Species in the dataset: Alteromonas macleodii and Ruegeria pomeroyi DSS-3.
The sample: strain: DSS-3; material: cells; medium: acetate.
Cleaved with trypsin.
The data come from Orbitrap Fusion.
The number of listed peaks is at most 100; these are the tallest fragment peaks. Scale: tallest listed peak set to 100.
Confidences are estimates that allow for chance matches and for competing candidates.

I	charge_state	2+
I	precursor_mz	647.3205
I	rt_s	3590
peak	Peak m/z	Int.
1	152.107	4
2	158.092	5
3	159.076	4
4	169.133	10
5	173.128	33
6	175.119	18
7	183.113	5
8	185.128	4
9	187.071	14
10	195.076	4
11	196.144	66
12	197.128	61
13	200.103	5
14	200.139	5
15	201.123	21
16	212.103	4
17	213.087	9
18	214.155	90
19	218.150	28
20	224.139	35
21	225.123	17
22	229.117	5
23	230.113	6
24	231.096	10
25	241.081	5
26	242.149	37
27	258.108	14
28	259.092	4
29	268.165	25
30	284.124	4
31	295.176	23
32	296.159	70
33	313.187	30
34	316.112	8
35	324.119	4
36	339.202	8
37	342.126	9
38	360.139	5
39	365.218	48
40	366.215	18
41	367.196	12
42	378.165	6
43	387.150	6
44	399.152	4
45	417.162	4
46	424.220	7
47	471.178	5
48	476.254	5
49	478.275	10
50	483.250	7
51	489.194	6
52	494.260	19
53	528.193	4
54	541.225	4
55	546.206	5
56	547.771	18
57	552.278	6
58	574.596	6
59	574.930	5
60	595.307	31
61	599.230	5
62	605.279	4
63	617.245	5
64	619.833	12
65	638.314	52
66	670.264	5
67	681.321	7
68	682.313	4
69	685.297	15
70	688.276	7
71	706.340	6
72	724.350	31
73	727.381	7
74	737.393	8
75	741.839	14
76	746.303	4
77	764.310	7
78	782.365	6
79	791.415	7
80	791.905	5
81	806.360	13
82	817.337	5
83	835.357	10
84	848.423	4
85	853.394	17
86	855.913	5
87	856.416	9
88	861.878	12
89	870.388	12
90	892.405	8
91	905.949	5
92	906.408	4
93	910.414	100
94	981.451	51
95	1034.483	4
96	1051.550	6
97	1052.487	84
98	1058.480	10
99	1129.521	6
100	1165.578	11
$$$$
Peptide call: QLAAGEETEFAK (0.99)
Modifications: none
Intensity explained: 65%
Bonds covered: 10 of 11
Source protein: NADH:ubiquinone oxidoreductase 41 kD complex I subunit (nuoE, Q5LPR9)
Organism: Ruegeria pomeroyi
Precursor neutral mass: 1292.626 Da
Residues the ladder does not order: A11-K12
Peak annotations:
218.150,y2+
365.218,y3+
494.260,y4+
595.307,y5+
724.350,y6+
853.394,y7+
910.414,y8+
981.451,y9+
1052.487,y10+
1165.578,y11+
242.149,b2+
313.187,b3+
200.139,y2-H2O+
201.123,y2-NH3+
476.254,y4-H2O+
706.340,y6-H2O+
892.405,y8-H2O+
1034.483,y10-H2O+
224.139,b2-H2O+
225.123,b2-NH3+
295.176,b3-H2O+
296.159,b3-NH3+
366.215,b4-H2O+
367.196,b4-NH3+
424.220,b5-NH3+
552.278,b6-H2O+
681.321,b7-H2O+
782.365,b8-H2O+
1058.480,b10-H2O+
1129.521,b11-H2O+
214.155,a2+
638.314,precursor-H2O++
159.076,GE-CO internal
185.128,LA internal
187.071,GE internal
200.103,AAG internal
213.087,ET-H2O internal
231.096,ET internal
241.081,EE-H2O internal
258.108,AGE internal
259.092,EE internal
316.112,GEE internal
360.139,EET internal
378.165,TEF internal
387.150,AGEE internal
417.162,GEET internal